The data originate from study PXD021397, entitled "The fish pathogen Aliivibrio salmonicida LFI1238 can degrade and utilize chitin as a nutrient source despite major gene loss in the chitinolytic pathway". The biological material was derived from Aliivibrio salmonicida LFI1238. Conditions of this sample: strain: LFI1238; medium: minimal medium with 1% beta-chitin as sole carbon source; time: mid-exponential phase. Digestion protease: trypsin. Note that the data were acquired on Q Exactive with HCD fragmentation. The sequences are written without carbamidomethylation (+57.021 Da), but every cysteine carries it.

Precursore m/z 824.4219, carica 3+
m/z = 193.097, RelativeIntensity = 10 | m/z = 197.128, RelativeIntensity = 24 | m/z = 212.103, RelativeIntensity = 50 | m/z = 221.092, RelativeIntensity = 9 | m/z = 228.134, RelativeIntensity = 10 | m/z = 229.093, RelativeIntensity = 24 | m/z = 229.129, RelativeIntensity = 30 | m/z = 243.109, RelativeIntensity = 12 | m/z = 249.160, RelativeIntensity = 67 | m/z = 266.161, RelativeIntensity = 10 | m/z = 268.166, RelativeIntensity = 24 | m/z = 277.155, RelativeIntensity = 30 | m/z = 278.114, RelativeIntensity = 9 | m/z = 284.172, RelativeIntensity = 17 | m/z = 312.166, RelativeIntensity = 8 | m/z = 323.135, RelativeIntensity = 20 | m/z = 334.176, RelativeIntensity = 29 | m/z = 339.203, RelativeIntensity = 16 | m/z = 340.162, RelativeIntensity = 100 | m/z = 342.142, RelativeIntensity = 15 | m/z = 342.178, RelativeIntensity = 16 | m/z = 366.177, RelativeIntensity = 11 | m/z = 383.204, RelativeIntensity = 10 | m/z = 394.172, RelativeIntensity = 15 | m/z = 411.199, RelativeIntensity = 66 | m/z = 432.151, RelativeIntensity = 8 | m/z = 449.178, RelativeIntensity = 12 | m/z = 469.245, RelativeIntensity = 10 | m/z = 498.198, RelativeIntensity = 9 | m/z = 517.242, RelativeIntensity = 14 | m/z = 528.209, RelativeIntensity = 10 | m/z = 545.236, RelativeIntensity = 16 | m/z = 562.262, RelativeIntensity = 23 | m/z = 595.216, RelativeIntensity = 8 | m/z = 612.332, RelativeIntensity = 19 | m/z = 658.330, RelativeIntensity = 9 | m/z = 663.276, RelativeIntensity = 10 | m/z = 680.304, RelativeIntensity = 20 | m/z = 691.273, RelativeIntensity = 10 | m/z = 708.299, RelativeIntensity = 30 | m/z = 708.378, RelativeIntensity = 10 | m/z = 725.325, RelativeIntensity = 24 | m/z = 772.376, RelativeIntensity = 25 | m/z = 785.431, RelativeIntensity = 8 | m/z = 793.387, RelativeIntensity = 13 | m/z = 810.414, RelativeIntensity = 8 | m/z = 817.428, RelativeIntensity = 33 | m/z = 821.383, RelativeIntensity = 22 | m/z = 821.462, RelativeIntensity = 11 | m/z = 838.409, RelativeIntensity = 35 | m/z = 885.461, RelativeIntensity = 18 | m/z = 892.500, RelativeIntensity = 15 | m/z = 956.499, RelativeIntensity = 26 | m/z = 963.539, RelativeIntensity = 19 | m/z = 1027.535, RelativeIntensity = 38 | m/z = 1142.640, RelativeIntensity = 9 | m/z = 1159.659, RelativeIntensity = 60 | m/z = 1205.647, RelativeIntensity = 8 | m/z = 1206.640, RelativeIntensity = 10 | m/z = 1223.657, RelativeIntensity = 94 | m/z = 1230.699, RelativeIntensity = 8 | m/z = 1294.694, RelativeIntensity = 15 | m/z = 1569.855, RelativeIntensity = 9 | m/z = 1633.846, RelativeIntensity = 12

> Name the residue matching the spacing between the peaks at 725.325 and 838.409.
Peak-to-peak difference 113.084; matches leucine or isoleucine (L/I), residue mass 113.084.

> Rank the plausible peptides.
IYGYNNIPNQAPVAALNM[Oxidation]NLHK, secure

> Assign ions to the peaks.
y2 +HK at 284.17, y5 +M[Oxidation]NL at 658.33, y6 +N at 772.38, y7 +L at 885.46, y8 +A at 956.50, y9 +A at 1027.54, y11 +PV at 1223.66, y11++ at 612.33, y12 +A at 1294.69, y15 +PNQ at 1633.85, y15++ at 817.43, b2 +IY at 277.16, b3 +G at 334.18, b6 +YNN at 725.33, b7 +I at 838.41, y2-H2O at 266.16, y6-CH4SO at 708.38, y7-CH4SO at 821.46, y8-CH4SO at 892.50, y9-CH4SO at 963.54, y11-CH4SO at 1159.66, y11-NH3 at 1206.64, y12-CH4SO at 1230.70, y15-CH4SO at 1569.86, y15-CH4SO++ at 785.43, b6-NH3 at 708.30, b7-NH3 at 821.38, a2 at 249.16, a7 at 810.41, int. YG-CO at 193.10, int. PV at 197.13, int. PN at 212.10, int. YG at 221.09, int. NI at 228.13, int. NN at 229.09, int. NQ at 243.11, int. APV at 268.17, int. YN at 278.11, int. APVA at 339.20, int. PNQ at 340.16, int. NNI at 342.18, int. PNQA at 411.20, int. GYNN at 449.18, int. YGYN at 498.20

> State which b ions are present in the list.
b2, b3, b6 and b7.

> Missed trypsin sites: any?
No missed cleavages.